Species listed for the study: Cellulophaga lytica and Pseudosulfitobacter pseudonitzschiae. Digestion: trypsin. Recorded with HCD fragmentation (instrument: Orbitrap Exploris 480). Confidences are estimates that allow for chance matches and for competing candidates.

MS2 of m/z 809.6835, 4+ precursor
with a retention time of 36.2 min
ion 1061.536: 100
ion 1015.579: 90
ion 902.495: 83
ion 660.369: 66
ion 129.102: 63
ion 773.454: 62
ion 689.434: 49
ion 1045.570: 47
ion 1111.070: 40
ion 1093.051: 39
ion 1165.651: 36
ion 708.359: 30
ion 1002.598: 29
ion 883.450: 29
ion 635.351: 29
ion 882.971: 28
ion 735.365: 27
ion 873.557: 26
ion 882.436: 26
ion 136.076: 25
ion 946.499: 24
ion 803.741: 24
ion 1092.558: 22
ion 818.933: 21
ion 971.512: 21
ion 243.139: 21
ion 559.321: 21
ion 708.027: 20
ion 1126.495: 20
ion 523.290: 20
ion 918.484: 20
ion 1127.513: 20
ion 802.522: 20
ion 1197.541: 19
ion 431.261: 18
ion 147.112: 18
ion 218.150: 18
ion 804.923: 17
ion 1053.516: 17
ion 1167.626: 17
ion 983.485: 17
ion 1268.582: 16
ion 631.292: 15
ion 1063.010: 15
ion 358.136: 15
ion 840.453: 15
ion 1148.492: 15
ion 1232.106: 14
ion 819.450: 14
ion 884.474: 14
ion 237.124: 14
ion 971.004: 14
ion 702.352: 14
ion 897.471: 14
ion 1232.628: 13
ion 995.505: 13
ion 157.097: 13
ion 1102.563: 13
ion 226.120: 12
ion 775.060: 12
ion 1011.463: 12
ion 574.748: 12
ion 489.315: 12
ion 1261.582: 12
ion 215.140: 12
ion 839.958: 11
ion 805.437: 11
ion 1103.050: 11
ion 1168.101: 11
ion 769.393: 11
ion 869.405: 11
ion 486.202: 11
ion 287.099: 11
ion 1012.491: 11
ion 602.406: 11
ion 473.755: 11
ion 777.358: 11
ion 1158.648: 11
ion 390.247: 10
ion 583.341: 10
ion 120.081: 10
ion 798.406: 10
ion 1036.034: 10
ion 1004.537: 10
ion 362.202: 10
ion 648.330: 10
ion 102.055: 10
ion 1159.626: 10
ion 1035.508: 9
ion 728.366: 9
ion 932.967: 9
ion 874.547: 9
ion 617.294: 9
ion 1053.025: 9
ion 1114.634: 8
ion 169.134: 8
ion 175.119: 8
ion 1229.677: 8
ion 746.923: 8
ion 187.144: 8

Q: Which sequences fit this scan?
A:
  GVTNNNKPGIVDKEAVQAGNDVLELTQNVAK (firm, 99%)

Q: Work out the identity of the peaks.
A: 102.055 is immonium E, 129.102 is a2, 147.112 is y1, 157.097 is b2, 187.144 is LT-28 internal, 215.140 is LT internal, 218.150 is y2, 287.099 is GND internal, 358.136 is AGND internal, 431.261 is y4, 559.321 is y5, 660.369 is y6, 708.027 is b21^3, 708.359 is b21^3 13C, 728.366 is b7, 769.393 is b15^2, 773.454 is y7, 805.437 is p-17^4, 818.933 is b16^2, 882.436 is b9, 882.971 is b17^2, 884.474 is y8-18, 902.495 is y8, 918.484 is b18^2, 995.505 is b20-17^2, 1015.579 is y9, 1053.025 is b21-17^2, 1061.536 is b21^2, 1102.563 is b22-17^2, 1111.070 is b22^2, 1114.634 is y10, 1167.626 is b23^2, 1229.677 is y11, 1232.106 is b24^2

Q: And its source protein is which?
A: beta-N-acetylhexosaminidase (Celly_0751, F0RBW7, Cellulophaga lytica), residues 304 to 334.

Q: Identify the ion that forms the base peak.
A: The m/z 1061.536 peak is b21^2, meaning the first 21 residues (GVTNNNKPGIVDKEAVQAGND), charge 2+.